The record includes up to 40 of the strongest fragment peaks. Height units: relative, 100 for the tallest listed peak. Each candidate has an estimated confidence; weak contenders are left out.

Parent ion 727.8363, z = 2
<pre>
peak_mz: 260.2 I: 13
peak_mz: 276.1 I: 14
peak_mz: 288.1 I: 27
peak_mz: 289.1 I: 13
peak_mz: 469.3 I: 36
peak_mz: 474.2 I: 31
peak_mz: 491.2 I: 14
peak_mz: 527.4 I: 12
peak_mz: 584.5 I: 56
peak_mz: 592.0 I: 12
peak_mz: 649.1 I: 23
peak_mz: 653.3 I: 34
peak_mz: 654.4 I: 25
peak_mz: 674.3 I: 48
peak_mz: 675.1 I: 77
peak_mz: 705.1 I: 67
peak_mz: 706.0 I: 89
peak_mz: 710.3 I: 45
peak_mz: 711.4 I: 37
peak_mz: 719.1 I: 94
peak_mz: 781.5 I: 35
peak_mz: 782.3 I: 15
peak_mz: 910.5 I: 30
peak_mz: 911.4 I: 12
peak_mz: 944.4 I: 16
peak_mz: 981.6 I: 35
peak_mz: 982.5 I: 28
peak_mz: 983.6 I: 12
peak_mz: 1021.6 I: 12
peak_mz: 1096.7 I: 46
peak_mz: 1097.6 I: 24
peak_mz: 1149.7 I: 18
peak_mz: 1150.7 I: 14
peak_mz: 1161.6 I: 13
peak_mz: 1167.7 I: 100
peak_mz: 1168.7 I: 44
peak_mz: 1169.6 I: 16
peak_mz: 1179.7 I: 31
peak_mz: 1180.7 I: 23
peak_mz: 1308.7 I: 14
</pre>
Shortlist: {"[Carbamidomethyl]-TEADAEKTFEEK": "possible, 45%", "TE[Carbamidomethyl]ADAEKTFEEK": "unlikely, 20%"}
The peaks do not settle the modification site.
Peak labels (best match):
1167.7,y10
719.1,prec-H2O 2+
584.5,y10 2+
674.3,b6
1096.7,y9
1168.7,y10 iso1
981.6,y8
781.5,y6
653.3,y5
474.2,b4
1179.7,b10
910.5,y7
982.5,y8 iso1
288.1,b2
1097.6,y9 iso1
1180.7,b10 iso1
649.1,y11 2+
1149.7,y10-H2O
491.2,y8 2+
1308.7,b11
276.1,y2
1150.7,y10-H2O iso1
1161.6,b10-H2O
260.2,a2
527.4,b5-H2O
911.4,y7 iso1

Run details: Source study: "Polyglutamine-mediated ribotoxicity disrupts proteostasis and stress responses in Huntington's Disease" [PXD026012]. Organisms in this study: Homo sapiens and Mus musculus. The study asks how polyglutamine-expanded huntingtin disrupts translation, leading to ribosome pausing, collisions and eIF5A depletion in Huntington's disease models. Proteomics was done on isolated polysomes, including RNase-digested polysomes, and on detergent-resistant aggregate fractions from HD mouse brain and cultured cells. Sample details: method: CID, ion trap MS/MS peak list (MaxQuant). Proteins were digested with trypsin. Fragment masses are of low resolution, good to about 0.5 m/z.